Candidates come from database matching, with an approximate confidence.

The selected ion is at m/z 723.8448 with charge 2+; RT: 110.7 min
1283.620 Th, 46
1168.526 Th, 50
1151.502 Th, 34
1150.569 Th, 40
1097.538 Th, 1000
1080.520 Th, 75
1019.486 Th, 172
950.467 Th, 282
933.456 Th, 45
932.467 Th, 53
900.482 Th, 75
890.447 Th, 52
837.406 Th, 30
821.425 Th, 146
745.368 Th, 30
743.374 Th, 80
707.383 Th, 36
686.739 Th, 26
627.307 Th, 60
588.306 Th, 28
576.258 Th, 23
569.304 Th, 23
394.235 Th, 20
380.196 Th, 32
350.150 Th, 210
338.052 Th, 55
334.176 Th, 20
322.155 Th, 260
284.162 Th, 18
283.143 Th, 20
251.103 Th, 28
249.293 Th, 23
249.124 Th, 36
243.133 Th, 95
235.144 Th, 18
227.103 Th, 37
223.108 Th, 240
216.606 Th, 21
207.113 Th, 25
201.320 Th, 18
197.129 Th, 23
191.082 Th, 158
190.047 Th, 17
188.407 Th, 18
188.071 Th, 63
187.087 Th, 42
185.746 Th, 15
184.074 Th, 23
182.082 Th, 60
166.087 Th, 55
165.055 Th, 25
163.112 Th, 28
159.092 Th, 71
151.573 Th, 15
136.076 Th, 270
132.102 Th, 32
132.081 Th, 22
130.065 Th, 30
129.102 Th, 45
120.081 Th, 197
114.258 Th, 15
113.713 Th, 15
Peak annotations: 166.087 is y_1; 707.383 is y_6; 821.425 is y_7; 950.467 is y_8; 1097.538 is y_9; 1283.620 is y_10; 350.150 is b_2; 1168.526 is b_9; 932.467 is y_8-H2O; 1080.520 is y_9-NH3; 1151.502 is b_9-NH3; 322.155 is a_2; 120.081 is immonium F; 136.076 is immonium Y; 159.092 is immonium W
Peptide: YWFENTRNGLF
Confidence: near certain
Molecular formula: C69H91N17O18
Mass error: +1.6 ppm
Residues the ladder does not order: T6-G9

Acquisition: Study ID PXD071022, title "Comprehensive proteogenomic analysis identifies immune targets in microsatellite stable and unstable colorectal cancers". Species of origin: Homo sapiens. Experimental condition: material: primary tumor tissue (colon); clinical group: colorectal adenocarcinoma; extract: HLA class I peptides (W6/32 immunoprecipitation). No protease was added before measurement. Data were collected on Orbitrap Ascend.